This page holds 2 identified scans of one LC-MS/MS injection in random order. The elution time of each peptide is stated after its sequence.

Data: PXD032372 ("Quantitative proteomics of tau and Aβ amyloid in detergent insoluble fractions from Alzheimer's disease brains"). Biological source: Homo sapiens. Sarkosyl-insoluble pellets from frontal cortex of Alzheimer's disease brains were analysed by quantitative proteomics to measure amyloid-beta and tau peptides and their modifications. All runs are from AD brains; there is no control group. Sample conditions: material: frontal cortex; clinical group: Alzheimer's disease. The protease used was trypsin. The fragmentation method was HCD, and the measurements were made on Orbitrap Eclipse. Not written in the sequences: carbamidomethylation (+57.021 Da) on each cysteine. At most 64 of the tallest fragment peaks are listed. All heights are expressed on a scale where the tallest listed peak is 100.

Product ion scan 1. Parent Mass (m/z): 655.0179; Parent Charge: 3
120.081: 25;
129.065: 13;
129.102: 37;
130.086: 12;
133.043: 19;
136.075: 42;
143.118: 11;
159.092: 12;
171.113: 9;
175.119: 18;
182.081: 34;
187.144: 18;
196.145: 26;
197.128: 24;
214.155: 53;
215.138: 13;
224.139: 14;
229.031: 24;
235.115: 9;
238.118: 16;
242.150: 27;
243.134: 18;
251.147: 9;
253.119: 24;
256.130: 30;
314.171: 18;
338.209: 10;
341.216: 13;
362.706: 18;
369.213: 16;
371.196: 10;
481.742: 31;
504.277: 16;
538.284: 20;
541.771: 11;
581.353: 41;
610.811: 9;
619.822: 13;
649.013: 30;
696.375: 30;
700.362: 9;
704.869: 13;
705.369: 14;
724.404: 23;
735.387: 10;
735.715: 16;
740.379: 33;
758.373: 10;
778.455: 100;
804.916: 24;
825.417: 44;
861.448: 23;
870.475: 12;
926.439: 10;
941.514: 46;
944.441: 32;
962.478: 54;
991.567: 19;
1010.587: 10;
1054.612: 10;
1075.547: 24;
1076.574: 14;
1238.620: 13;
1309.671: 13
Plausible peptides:
1) QILEAVAYLHEN[Deamidated]GIVHR (confidence 0.99)
Peak identities: 136.075 = Imm-Y, 143.118 = internal AV-CO, 171.113 = internal AV, 175.119 = y1, 214.155 = a2, 215.138 = internal LE-CO, 224.139 = b2-H2O, 242.150 = b2, 243.134 = internal LE, 251.147 = internal LH, 314.171 = internal LEA, 338.209 = b3-NH3, 481.742 = y8++, 538.284 = y9++, 581.353 = y5, 610.811 = y10-H2O++, 619.822 = y10++, 649.013 = prec-H2O+++, 696.375 = y6, 704.869 = y12++, 705.369 = y12++ isotope, 740.379 = y13++, 804.916 = y14++, 825.417 = y7, 861.448 = y15++, 870.475 = b8-H2O, 962.478 = y8, 1075.547 = y9, 1238.620 = y10, 1309.671 = y11
Retention time: 73.7 min

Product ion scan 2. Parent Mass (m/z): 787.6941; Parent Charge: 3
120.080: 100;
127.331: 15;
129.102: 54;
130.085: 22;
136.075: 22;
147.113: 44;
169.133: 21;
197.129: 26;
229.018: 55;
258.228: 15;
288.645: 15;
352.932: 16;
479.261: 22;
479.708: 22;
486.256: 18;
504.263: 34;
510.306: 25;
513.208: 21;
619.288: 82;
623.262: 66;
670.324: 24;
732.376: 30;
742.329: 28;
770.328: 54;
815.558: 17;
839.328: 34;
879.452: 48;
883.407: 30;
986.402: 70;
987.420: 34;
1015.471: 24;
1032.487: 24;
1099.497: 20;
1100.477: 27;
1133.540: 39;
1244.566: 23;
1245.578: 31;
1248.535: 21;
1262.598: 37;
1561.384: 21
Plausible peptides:
1) TDPHLCDFLETH[Oxidation]FLDEEVK (confidence 0.90)
Peak identities: 120.080 = Imm-F, 129.102 = y1-H2O, 130.085 = y1-NH3, 147.113 = y1, 486.256 = y4-H2O, 504.263 = y4, 619.288 = y5, 623.262 = internal PHLCD, 732.376 = y6, 770.328 = internal PHLCDF, 839.328 = b7, 879.452 = y7, 986.402 = b8, 1015.471 = y8-NH3, 1032.487 = y8, 1099.497 = b9, 1133.540 = y9, 1244.566 = y10-H2O, 1245.578 = y10-NH3, 1262.598 = y10
Retention time: 102.5 min